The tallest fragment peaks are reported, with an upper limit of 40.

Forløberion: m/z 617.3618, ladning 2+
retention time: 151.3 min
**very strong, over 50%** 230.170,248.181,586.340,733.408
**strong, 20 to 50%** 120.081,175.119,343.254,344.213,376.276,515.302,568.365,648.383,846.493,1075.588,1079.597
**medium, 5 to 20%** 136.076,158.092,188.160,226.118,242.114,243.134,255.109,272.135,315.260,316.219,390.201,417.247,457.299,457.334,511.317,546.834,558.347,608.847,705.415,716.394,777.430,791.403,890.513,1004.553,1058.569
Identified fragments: 175.12 (y1), 648.38 (y5), 777.43 (y6), 890.51 (y7), 344.21 (b1), 457.30 (b2), 586.34 (b3), 733.41 (b4), 846.49 (b5), 158.09 (y1-NH3), 272.14 (y2-NH3), 316.22 (a1), 558.35 (a3), 705.42 (a4), 608.85 (p-NH3++), 243.13 (LE internal), 390.20 (LEF internal), 120.08 (Imm-F), 230.17 (tag ion)
Rank 1: [+229.1629]-NLEFLVNR [high, 99%]
Modified residues: a TMT 6/10/11-plex tag on the N-terminus
Error: +0.8 ppm
Intensity explained: 57%
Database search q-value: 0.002
Protein match: Intermembrane lipid transfer protein VPS13C (VPS13C, Q709C8)
Protein's organism: Homo sapiens
Precursor neutral mass: 1232.709 Da
Termini: one end was not made by the enzyme

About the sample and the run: Source species: Homo sapiens. Recorded for this sample: material: lung tissue; clinical group: never-smoker lung adenocarcinoma without EGFR or ALK alteration; extract: tryptic peptides, high-pH reversed-phase fraction, global proteome; fraction: 12. The peptides come from proteins digested with trypsin. These are HCD spectra acquired on Q Exactive.